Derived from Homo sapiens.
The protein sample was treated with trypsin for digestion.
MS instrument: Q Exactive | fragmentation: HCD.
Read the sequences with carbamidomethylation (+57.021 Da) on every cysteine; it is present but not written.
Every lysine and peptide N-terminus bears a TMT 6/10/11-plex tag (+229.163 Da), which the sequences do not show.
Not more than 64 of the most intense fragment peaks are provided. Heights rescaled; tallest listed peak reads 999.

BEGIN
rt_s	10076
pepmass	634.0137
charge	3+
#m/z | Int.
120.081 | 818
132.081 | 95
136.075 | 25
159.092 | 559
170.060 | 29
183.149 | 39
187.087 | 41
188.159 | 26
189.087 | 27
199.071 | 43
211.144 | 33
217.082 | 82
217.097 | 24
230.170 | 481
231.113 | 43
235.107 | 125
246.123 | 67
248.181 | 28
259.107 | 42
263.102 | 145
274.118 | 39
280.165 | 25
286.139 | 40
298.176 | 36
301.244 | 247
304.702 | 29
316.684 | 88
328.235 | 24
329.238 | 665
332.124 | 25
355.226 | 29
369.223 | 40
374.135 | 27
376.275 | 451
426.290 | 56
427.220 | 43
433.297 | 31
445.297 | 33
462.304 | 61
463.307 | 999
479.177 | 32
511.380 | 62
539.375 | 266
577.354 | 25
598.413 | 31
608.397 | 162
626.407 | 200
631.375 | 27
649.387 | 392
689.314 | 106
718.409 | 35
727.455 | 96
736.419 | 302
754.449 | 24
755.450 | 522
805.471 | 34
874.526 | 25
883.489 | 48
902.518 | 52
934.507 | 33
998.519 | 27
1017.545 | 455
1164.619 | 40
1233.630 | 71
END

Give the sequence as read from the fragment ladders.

Precursor at m/z 634.0137 and 3+, hence neutral mass 1899.019 Da.

y series, read from the C-terminus, starting from water plus a proton (19.018):
y1 376.275: +357.257 = K(+229.16)
y2 463.307: +87.032 = S
y3 649.387: +186.080 = W
y4 736.419: +87.032 = S
y5 883.489: +147.070 = F
y6 998.519: +115.030 = D
Between the last y ion and the whole peptide (MH+): 901.51 = a gap of unknown composition

b series, read from the N-terminus, starting from a proton (1.007):
b1 329.238: +328.231 = V with the terminal +229.16
b2 426.290: +97.052 = P
b3 539.375: +113.085 = L/I
b4 626.407: +87.032 = S
b5 755.450: +129.043 = E
b6 902.518: +147.068 = F
b7 1017.545: +115.027 = D
b8 1164.619: +147.074 = F

The matched peptide reads VPLSEFDFSWSK and has a calculated mass of 1899.018 Da. These steps cannot tell L from I.

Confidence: secure
Peak identities: y1 +K = 376.275, y2 +S = 463.307, y3 +W = 649.387, y4 +S = 736.419, y5 +F = 883.489, y6 +D = 998.519, b1 +V = 329.238, b2 +P = 426.290, b3 +L = 539.375, b4 +S = 626.407, b5 +E = 755.450, b6 +F = 902.518, b7 +D = 1017.545, b8 +F = 1164.619, y2-H2O = 445.297, y3-H2O = 631.375, y3-NH3 2+ = 316.684, y4-H2O = 718.409, b4-H2O = 608.397, b9-H2O = 1233.630, a1 = 301.244, a3 = 511.380, a4 = 598.413, a5 = 727.455, a6 = 874.526, PL-CO internal = 183.149, SE-CO internal = 189.087, SE-H2O internal = 199.071, PL internal = 211.144, SE internal = 217.082, FS-H2O internal = 217.097, FS internal = 235.107, SW-CO internal = 246.123, FD internal = 263.102, SW internal = 274.118, PLS-H2O internal = 280.165, PLS internal = 298.176, PLSE internal = 427.220, SEFD internal = 479.177, PLSEFD internal = 689.314, imm F = 120.081, imm W = 159.092, cleaved tag = 230.170